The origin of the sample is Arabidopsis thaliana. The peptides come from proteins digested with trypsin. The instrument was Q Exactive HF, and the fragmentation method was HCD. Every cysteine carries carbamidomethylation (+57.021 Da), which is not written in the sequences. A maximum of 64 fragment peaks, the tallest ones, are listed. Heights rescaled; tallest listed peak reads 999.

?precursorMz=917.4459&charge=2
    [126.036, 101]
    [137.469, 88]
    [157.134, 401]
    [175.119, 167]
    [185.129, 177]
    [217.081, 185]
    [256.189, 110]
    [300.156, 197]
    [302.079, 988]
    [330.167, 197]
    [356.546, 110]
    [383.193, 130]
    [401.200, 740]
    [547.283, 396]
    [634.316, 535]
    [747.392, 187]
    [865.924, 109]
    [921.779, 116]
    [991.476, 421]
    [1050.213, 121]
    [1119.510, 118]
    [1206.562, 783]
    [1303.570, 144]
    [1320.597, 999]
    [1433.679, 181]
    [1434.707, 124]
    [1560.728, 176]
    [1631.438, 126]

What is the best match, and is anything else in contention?
ALDTLNSQDELSGSLDR
P(correct): 99%

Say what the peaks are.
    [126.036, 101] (none)
    [137.469, 88] (none)
    [157.134, 401] (a2)
    [175.119, 167] (y1)
    [185.129, 177] (b2)
    [217.081, 185] (DT internal)
    [256.189, 110] (none)
    [300.156, 197] (b3)
    [302.079, 988] (none)
    [330.167, 197] (LDT internal)
    [356.546, 110] (none)
    [383.193, 130] (b4-H2O)
    [401.200, 740] (b4)
    [547.283, 396] (y5)
    [634.316, 535] (y6)
    [747.392, 187] (y7)
    [865.924, 109] (none)
    [921.779, 116] (none)
    [991.476, 421] (y9)
    [1050.213, 121] (none)
    [1119.510, 118] (y10)
    [1206.562, 783] (y11)
    [1303.570, 144] (y12-NH3)
    [1320.597, 999] (y12)
    [1433.679, 181] (y13)
    [1434.707, 124] (none)
    [1560.728, 176] (none)
    [1631.438, 126] (none)

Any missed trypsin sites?
The peptide contains none.

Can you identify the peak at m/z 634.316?
Assignment for m/z 634.316: y6, i.e. the last 6 residues (SGSLDR), charge 1+.

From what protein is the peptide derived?
Biogenesis of lysosome-related organelles complex 1 subunit 7 (YUP8H12R.31, O64544), residues 56 to 72 (other genes whose proteins hold it: 1).